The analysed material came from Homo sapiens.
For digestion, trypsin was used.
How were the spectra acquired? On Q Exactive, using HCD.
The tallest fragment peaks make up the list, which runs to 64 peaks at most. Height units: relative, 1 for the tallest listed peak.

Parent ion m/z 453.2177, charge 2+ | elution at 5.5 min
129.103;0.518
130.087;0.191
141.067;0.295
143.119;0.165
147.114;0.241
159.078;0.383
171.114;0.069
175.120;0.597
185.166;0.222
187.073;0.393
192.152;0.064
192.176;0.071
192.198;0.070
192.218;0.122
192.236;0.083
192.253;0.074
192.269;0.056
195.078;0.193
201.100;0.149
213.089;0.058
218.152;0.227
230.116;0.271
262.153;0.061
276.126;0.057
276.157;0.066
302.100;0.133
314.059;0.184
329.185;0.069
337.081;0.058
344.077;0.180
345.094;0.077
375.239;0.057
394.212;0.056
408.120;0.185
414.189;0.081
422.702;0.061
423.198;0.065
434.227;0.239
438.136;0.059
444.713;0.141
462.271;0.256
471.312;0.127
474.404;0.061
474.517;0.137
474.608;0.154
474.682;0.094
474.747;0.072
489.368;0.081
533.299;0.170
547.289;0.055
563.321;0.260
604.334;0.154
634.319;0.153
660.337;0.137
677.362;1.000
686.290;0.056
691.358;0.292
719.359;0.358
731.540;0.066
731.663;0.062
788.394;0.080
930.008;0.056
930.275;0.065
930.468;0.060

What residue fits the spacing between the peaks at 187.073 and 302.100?
Observed difference: 115.027. Matching residue: aspartate (D). Residue mass: 115.027.

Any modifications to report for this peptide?
No, there is none to report.

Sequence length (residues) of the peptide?
9 amino acid residues.

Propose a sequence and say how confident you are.
GEDAVSEAK (99%)

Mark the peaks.
129.103,y1-H2O
130.087,y1-NH3
147.114,y1
159.078,a2
187.073,b2
218.152,y2
302.100,b3
329.185,y3-H2O
434.227,y4
533.299,y5
604.334,y6
719.359,y7
Looks chimeric with: TQNTSLSR, 2+, precursor 453.74. Ions: y1 175.120, b2 230.116, y2 262.153, y3 375.239, y4 462.271, y5 563.321, y6 677.362